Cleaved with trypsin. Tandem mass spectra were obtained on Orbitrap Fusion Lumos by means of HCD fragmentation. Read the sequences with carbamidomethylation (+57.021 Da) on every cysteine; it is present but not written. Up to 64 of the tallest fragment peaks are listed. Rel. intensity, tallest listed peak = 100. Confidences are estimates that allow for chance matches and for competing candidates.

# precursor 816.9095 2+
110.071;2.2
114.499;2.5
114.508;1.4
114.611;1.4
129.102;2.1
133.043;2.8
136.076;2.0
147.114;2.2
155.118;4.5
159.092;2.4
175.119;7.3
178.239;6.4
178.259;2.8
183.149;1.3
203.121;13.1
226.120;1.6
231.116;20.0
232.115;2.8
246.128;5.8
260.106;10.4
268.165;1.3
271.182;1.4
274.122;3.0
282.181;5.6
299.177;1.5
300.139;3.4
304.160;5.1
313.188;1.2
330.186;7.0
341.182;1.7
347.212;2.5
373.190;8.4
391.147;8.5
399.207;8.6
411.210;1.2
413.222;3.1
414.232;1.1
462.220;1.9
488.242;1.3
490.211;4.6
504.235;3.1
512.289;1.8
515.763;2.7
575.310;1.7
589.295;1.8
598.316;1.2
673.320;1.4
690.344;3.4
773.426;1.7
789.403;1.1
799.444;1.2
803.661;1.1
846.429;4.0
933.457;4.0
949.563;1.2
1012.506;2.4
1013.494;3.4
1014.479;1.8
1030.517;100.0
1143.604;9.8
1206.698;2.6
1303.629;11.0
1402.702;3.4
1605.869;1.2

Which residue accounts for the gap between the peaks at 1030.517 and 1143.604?
For a gap of 113.087, the match is leucine or isoleucine (L/I), with residue mass 113.084.

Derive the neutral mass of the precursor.
Neutral mass = 2 × (m/z − 1.00728) = 1631.804 Da.

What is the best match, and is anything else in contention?
VMVCIPSGVTGVEER (confident, 99%)

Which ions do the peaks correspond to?
175.119 → y1
304.160 → y2
589.295 → y5
690.344 → y6
789.403 → y7
846.429 → y8
933.457 → y9
1030.517 → y10
515.763 → y10²⁺
1143.604 → y11
1303.629 → y12
1402.702 → y13
231.116 → b2
330.186 → b3
490.211 → b4
673.320 → y6-NH3
1012.506 → y10-H2O
1013.494 → y10-NH3
203.121 → a2
462.220 → a4
246.128 → int CI-CO
260.106 → int VC
274.122 → int CI
341.182 → int PSGV
373.190 → int VCI
391.147 → int MVC
504.235 → int MVCI
133.043 → imm(C(cam))

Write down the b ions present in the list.
b2, b3 and b4.